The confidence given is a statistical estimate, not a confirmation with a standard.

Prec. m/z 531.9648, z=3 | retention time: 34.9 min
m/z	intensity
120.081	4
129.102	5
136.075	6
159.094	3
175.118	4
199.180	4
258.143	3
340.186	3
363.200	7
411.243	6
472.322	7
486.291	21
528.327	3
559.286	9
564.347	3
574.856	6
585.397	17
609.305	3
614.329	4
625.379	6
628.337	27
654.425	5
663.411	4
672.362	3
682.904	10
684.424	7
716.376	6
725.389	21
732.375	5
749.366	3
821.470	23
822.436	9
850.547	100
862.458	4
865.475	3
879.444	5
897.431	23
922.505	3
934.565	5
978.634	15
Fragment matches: 486.291: y4 | 684.424: y6 | 821.470: y7 | 411.243: y7++ | 934.565: y8 | 574.856: y10++ | 129.102: y1-H2O | 258.143: y2-H2O
Likeliest peptide: SGDSVTLLHVVPLEK (highly likely, 90%)
Modifications: none | Formula: C71H120N18O23 | Calculated monoisotopic mass: 1592.8774 Da | Protein: UspA domain-containing protein (PPAR00522_LOCUS14004, A0A7S0VC41) | Measured neutral mass: 1592.873 Da | Stretches of unproven order: S1-V5, T6-L7, P12-K15

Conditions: The origin of the sample is Polytomella sp. SAG 198.80. Total cell proteins stacked in 12% SDS-PAGE, in-gel trypsin digestion; nanoLC-MS/MS on Ultimate 3000 RSLCnano with C18 column (80 min gradient) and Q Exactive HF; label-free MS1 quantification. Sample conditions: strain: SAG 198.80; material: cells; medium: HBP medium with butyrate (1 gC/L); time: exponential growth phase. Proteins were cut into peptides with trypsin. The mass spectrometer was Q Exactive HF.